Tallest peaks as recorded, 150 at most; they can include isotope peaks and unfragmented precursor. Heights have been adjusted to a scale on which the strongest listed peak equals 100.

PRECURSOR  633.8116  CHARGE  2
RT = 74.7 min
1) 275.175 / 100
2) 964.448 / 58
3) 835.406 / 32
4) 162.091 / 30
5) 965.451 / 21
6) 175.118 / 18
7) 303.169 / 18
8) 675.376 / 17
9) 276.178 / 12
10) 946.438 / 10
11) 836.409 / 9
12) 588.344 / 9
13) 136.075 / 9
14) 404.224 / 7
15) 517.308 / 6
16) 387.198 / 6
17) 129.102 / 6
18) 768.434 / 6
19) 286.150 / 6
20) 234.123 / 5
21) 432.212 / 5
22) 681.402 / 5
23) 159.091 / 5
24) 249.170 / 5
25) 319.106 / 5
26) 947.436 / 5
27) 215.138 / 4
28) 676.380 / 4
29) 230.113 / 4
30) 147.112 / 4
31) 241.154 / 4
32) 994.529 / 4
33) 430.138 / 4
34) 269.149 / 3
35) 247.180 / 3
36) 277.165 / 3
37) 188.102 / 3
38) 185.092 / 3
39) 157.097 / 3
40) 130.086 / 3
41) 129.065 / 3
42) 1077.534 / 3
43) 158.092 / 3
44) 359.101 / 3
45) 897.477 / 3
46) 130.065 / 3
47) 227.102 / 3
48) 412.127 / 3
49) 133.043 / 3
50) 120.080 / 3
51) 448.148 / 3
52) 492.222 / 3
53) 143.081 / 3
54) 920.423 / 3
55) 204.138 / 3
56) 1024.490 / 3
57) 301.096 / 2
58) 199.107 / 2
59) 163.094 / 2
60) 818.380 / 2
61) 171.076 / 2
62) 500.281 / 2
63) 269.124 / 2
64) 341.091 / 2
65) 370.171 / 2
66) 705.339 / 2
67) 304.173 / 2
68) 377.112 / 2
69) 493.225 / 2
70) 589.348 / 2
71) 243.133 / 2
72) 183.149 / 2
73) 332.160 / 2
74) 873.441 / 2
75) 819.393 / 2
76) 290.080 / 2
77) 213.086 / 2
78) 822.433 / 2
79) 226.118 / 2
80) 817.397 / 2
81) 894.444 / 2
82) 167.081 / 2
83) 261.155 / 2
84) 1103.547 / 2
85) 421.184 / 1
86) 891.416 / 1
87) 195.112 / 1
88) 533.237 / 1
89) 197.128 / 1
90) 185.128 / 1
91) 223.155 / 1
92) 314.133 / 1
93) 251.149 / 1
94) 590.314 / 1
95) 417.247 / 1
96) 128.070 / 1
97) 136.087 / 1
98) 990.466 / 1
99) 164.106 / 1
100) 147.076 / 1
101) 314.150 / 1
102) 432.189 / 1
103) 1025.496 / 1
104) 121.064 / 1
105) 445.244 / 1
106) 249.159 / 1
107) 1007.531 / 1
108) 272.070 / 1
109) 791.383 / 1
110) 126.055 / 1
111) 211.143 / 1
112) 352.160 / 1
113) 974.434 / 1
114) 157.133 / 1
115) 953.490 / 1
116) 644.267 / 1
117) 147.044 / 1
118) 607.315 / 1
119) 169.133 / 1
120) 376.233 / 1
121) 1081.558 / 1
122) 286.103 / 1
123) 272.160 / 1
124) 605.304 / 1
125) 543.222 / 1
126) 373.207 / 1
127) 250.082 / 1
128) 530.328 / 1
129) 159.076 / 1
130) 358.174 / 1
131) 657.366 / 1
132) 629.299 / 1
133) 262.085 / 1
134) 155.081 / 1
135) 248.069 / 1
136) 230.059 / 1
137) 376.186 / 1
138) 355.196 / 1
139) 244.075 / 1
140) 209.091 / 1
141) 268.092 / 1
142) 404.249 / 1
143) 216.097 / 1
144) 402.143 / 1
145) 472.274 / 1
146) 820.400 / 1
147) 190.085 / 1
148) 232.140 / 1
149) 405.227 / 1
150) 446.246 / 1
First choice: [Delta:H(2)C(2)]-YLEC[Carbamidomethyl]SALTQR, probability 0.85
PTMs: an acetaldehyde adduct on the N-terminus and carbamidomethylation on C4
Measured neutral mass: 1265.609 Da
Stretches of unproven order: none
Peak assignments: 133.043 -> Imm-C(cam); 136.075 -> Imm-Y; 157.133 -> AL-CO internal; 158.092 -> y(1)-NH3; 159.076 -> SA internal; 162.091 -> a(1); 163.094 -> a(1) iso1; 175.118 -> y(1); 185.128 -> AL internal; 190.085 -> b(1); 197.128 -> LT-H2O internal; 215.138 -> LT internal; 230.059 -> C[Carbamidomethyl]S-H2O internal; 230.113 -> TQ internal; 243.133 -> LE internal; 248.069 -> C[Carbamidomethyl]S internal; 262.085 -> EC[Carbamidomethyl]-CO internal; 272.070 -> EC[Carbamidomethyl]-H2O internal; 272.160 -> SAL internal; 275.175 -> a(2); 276.178 -> a(2) iso1; 286.150 -> y(2)-NH3; 290.080 -> EC[Carbamidomethyl] internal; 301.096 -> C[Carbamidomethyl]SA-H2O internal; 303.169 -> b(2); 304.173 -> b(2) iso1; 319.106 -> C[Carbamidomethyl]SA internal; 359.101 -> EC[Carbamidomethyl]S-H2O internal; 373.207 -> SALT internal; 377.112 -> EC[Carbamidomethyl]S internal; 387.198 -> y(3)-NH3; 404.224 -> y(3); 405.227 -> y(3) iso1; 432.189 -> C[Carbamidomethyl]SAL internal; 432.212 -> b(3); 448.148 -> EC[Carbamidomethyl]SA internal; 500.281 -> y(4)-NH3; 517.308 -> y(4); 588.344 -> y(5); 589.348 -> y(5) iso1; 657.366 -> y(6)-H2O; 675.376 -> y(6); 676.380 -> y(6) iso1; 817.397 -> y(7)-H2O; 818.380 -> y(7)-NH3; 835.406 -> y(7); 836.409 -> y(7) iso1; 946.438 -> b(8)-H2O; 947.436 -> b(8)-H2O iso1; 964.448 -> b(8); 965.451 -> b(8) iso1; 1077.534 -> y(9)

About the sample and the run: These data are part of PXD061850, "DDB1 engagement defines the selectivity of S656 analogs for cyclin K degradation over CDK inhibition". The sample comes from Homo sapiens. Conditions of this sample: strain: OCI-AML5; material: cells. Proteolysis: trypsin. Fragmentation was carried out by HCD, with Q Exactive HF as the instrument.